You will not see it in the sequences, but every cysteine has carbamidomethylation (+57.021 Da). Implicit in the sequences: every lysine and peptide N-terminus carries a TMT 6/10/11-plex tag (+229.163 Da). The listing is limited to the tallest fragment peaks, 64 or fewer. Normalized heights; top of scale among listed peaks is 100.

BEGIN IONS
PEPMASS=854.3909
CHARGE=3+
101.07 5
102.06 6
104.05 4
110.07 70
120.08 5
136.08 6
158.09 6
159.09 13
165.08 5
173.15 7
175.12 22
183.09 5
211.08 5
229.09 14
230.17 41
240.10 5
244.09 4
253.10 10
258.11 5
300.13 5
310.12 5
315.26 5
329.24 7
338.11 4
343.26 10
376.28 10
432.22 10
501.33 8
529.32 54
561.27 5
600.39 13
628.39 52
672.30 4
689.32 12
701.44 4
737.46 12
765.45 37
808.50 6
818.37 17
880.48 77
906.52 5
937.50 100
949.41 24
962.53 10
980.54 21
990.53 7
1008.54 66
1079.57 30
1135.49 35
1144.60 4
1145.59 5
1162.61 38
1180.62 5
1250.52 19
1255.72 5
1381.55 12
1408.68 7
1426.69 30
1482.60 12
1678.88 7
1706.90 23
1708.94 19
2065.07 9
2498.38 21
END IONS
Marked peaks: [(175.12, "y1 +R"), (432.22, "y3 +QE"), (561.27, "y4 +E"), (689.32, "y5 +Q"), (818.37, "y6 +E"), (949.41, "y7 +M"), (1135.49, "y8 +W"), (1250.52, "y9 +D"), (1381.55, "y10 +M"), (1482.60, "y11 +T"), (343.26, "b1 +I"), (529.32, "b3 +GE"), (628.39, "b4 +V"), (765.45, "b5 +H"), (880.48, "b6 +D"), (937.50, "b7 +G"), (1008.54, "b8 +A"), (1079.57, "b9 +A"), (1180.62, "b10 +T"), (1426.69, "b12 +MD"), (158.09, "y1-NH3"), (672.30, "y5-NH3"), (990.53, "b8-H2O"), (1162.61, "b10-H2O"), (1408.68, "b12-H2O"), (315.26, "a1"), (501.33, "a3"), (600.39, "a4"), (737.46, "a5"), (980.54, "a8"), (240.10, "int EQ-H2O"), (244.09, "int DGA"), (253.10, "int HD"), (258.11, "int EQ"), (310.12, "int HDG"), (101.07, "imm. Q"), (102.06, "imm. E"), (104.05, "imm. M"), (110.07, "imm. H"), (159.09, "imm. W"), (230.17, "tag ion")]
Candidate peptides:
1. IGEVHDGAATMDWMEQEQER (0.55)
2. LGEVHDGAATMDWMEQEQER (0.45)

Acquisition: Organism: Cupriavidus necator H16. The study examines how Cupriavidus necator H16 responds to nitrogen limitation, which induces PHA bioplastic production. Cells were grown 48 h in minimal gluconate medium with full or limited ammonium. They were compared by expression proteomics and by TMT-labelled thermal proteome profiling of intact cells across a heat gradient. Sample conditions: strain: H16; material: cells. Digestion protease: trypsin. Data were collected on Q Exactive. Fragments with a clear isotope pattern were recalculated as singly charged ions.